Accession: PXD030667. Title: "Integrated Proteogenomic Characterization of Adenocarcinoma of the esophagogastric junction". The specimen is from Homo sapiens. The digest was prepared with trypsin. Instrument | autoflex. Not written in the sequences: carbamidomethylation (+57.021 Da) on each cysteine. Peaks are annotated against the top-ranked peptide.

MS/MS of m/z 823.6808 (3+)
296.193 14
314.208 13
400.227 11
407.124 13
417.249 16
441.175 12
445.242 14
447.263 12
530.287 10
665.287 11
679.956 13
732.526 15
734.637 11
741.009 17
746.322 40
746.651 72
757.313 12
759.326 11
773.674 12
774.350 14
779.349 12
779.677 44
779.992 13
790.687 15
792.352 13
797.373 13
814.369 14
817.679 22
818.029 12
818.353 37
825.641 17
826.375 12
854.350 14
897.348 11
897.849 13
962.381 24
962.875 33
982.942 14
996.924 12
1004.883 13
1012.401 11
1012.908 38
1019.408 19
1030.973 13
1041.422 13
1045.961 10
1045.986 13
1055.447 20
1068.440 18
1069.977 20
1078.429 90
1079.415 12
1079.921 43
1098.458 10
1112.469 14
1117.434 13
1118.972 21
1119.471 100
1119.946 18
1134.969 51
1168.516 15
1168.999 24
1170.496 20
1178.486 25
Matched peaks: y14 2+ 854.350, y16 2+ +SE 962.381, y17 2+ +T 1012.908, y18 2+ +M 1078.429, y19 2+ +I 1134.969, y20 2+ +S 1178.486, b3 +LSI 314.208, b4 +M 445.242, b17 2+ 996.924, b19 2+ +DE 1118.972, b20 2+ +V 1168.516, b3-H2O 296.193, b19-H3PO4 2+ 1069.977, precursor-H2O 3+ 817.679, y16 2+ M+1 962.875
Peptide call: LSIMTSENHLNNS(+79.97)DKEVDEVD
Reliability: good
Other contenders: LSIMTS(+79.97)ENHLNNSDKEVDEVD - speculative
These differ only in where the modification sits.
Elemental formula: C97H158N27O44PS
Precursor mass error: -8.4 ppm
Protein match: Fermitin family homolog 2 (FERMT2, Q96AC1)
Residues: 327-347
Taxon: Homo sapiens
Termini: one end was not made by the enzyme
Stretches of unproven order: S6-E7, N8-V17, D18-E19